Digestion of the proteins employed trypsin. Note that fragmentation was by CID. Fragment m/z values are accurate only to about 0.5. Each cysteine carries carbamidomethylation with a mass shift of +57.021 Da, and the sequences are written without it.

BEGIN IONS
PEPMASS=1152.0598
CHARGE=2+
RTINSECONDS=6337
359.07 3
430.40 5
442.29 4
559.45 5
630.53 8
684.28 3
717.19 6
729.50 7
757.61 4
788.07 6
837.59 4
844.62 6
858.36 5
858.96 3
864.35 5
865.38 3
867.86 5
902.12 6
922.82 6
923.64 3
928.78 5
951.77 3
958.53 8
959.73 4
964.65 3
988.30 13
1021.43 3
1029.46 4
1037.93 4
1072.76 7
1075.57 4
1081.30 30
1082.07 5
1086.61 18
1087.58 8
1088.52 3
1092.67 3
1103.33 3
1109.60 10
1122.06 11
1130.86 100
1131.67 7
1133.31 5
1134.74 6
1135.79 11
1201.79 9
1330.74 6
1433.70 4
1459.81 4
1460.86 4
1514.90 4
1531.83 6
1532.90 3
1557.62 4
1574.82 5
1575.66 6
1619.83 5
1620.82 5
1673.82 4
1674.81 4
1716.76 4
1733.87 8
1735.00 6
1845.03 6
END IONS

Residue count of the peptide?
20 amino acid residues.

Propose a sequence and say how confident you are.
[+43.0058]-VSVLQNCEEDKNDVAEALVK, 85%; something unlisted, 15%

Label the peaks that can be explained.
1081.30 = y19(2+) | 1086.61 = y10 | 988.30 = y17(2+) | 1201.79 = y11 | 1733.87 = y15 | 630.53 = y6 | 958.53 = y9 | 1087.58 = y10 isotope | 729.50 = y7 | 1845.03 = y16-NH3 | 1330.74 = y12 | 1735.00 = y15 isotope | 430.40 = y4 | 1619.83 = y14 | 1574.82 = b13 | 1620.82 = y14 isotope | 559.45 = y5 | 1557.62 = b13-NH3 | 442.29 = b4 | 1673.82 = b14 | 959.73 = y9 isotope | 1674.81 = b14 isotope | 684.28 = b6